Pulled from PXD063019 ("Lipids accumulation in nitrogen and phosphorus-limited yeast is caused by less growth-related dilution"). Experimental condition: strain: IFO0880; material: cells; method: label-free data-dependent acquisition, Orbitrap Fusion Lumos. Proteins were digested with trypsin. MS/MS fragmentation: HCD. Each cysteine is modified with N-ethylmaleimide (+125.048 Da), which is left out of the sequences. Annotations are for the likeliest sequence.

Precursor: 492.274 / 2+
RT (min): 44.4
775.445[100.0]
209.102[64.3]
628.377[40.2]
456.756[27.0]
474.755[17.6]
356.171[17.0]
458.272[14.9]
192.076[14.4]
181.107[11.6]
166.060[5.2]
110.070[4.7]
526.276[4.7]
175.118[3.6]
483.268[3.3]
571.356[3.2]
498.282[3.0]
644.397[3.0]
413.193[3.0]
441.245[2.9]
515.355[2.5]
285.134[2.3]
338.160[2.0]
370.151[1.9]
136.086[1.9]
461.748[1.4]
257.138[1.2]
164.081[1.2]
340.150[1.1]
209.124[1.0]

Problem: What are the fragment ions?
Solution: y7 = 775.45; b2 = 209.10; y6 = 628.38; y8^2+ = 456.76; b3 = 356.17; y4 = 458.27; a2 = 181.11; Imm-H = 110.07; b5 = 526.28; y1 = 175.12; prec-H2O^2+ = 483.27; y5 = 571.36; a5 = 498.28; b4 = 413.19; y4-NH3 = 441.25; HF internal = 285.13; b3-H2O = 338.16; HF-CO internal = 257.14

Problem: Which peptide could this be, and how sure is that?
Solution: AHFGLPSVR
ID confidence: 0.99